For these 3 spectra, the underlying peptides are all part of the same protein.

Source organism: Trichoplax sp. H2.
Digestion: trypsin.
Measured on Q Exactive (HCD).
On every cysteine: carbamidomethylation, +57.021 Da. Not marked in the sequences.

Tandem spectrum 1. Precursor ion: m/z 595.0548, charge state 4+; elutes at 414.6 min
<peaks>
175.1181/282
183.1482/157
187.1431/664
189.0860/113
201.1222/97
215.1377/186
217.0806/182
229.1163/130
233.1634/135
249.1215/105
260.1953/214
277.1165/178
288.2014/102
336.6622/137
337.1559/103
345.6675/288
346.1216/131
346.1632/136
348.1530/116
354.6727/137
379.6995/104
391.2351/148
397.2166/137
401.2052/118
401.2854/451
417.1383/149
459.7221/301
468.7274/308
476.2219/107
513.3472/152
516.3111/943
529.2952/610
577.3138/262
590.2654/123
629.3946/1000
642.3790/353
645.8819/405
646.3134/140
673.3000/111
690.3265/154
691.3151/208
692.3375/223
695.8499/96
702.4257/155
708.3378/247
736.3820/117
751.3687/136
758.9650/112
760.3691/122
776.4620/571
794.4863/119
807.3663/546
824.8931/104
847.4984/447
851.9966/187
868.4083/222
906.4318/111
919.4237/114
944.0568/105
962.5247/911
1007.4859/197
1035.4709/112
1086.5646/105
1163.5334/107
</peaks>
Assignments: 260.1953 (y2), 391.2351 (y3), 577.3138 (y4), 692.3375 (y5), 807.3663 (y6), 906.4318 (y7), 1035.4709 (y8), 1163.5334 (y9), 646.3134 (y10(2+)), 695.8499 (y11(2+)), 760.3691 (y12(2+)), 824.8931 (y13(2+)), 868.4083 (y14(2+)), 529.2952 (b5), 642.3790 (b6), 1086.5646 (b10), 736.3820 (b13(2+)), 751.3687 (y12-H2O(2+)), 346.1216 (internal-SEE), 417.1383 (internal-DDW)
Candidate peptides: {"KLSAEISEEVKQEVDDWMLK": "confident, 99%"}
Probably co-isolated: QQHVNTLDAFLDLIR (3+, m/z 594.99): 175.1181 (y1), 288.2014 (y2), 401.2854 (y3), 516.3111 (y4), 629.3946 (y5), 708.3378 (b6), 776.4620 (y6), 847.4984 (y7), 962.5247 (y8), 1007.4859 (b9)

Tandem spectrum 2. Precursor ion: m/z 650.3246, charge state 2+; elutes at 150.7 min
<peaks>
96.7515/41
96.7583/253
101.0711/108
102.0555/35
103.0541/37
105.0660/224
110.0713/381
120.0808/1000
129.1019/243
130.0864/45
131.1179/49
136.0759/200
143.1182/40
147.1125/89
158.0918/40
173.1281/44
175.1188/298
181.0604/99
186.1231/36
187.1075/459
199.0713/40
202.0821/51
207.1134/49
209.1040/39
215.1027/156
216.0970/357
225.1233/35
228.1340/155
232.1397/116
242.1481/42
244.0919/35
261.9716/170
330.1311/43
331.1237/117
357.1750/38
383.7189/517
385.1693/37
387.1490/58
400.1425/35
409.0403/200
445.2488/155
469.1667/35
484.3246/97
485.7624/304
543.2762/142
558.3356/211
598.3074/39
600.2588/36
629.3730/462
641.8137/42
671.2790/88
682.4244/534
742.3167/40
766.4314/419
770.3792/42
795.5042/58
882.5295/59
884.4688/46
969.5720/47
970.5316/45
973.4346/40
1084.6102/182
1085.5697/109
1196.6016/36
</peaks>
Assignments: 175.1188 (y1), 232.1397 (y2), 445.2488 (y4), 558.3356 (y5), 629.3730 (y6), 766.4314 (y7), 383.7189 (y7(2+)), 970.5316 (y9), 485.7624 (y9(2+)), 543.2762 (y10(2+)), 215.1027 (b2), 330.1311 (b3), 387.1490 (b4), 671.2790 (b6), 742.3167 (b7), 158.0918 (y1-NH3), 187.1075 (a2), 641.8137 (parent-NH3(2+)), 209.1040 (internal-HA), 228.1340 (internal-LN), 110.0713 (imm H), 120.0808 (imm F)
Candidate peptides: {"DVDGFHALNVGR": "confident, 99%"}
Probably co-isolated: SQDSSLPTPVIR (2+, m/z 650.35): 216.0970 (b2), 331.1237 (b3), 484.3246 (y4), 682.4244 (y6), 795.5042 (y7), 969.5720 (y9)

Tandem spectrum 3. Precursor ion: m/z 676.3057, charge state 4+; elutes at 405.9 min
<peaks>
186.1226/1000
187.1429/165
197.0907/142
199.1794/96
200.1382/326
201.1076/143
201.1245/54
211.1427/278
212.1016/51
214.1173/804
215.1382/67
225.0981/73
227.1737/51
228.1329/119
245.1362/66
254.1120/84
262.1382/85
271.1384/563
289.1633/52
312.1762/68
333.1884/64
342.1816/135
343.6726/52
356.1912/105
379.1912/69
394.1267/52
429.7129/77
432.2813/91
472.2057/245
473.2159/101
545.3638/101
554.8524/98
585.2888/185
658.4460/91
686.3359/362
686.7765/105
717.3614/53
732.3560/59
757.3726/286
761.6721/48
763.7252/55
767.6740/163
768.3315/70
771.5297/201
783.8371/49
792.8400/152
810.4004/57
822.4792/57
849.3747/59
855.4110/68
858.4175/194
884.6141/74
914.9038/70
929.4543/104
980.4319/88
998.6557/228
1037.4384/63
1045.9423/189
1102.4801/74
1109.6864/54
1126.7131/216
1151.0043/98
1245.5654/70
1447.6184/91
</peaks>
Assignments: 312.1762 (y2), 472.2057 (y3), 585.2888 (y4), 686.3359 (y5), 343.6726 (y5(2+)), 757.3726 (y6), 379.1912 (y6(2+)), 858.4175 (y7), 429.7129 (y7(2+)), 929.4543 (y8), 1245.5654 (y12), 1447.6184 (y14), 792.8400 (y15(2+)), 849.3747 (y16(2+)), 914.9038 (y17(2+)), 980.4319 (y18(2+)), 1045.9423 (y19(2+)), 1102.4801 (y20(2+)), 1151.0043 (y21(2+)), 767.6740 (y21(3+)), 214.1173 (b2), 271.1384 (b3), 783.8371 (y15-H2O(2+)), 1037.4384 (y19-NH3(2+)), 197.0907 (b2-NH3), 254.1120 (b3-NH3), 186.1226 (a2), 187.1429 (internal-TI-CO), 211.1427 (internal-PI), 215.1382 (internal-TI), 225.0981 (internal-HS), 342.1816 (internal-MPI), 394.1267 (internal-MMM)
Candidate peptides: {"NVGMPIMMMLHSDGSGDATATICHR": "confident, 99%"}

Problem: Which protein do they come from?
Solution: methenyltetrahydrofolate cyclohydrolase (TRIADDRAFT_50697, B3S4R1, Trichoplax adhaerens).

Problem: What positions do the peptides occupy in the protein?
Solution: KLSAEISEEVKQEVDDWMLK (22-41), DVDGFHALNVGR (131-142), NVGMPIMMMLHSDGSGDATATICHR (182-206).

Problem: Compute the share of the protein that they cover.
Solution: Together they cover 57 out of 306 residues (19%).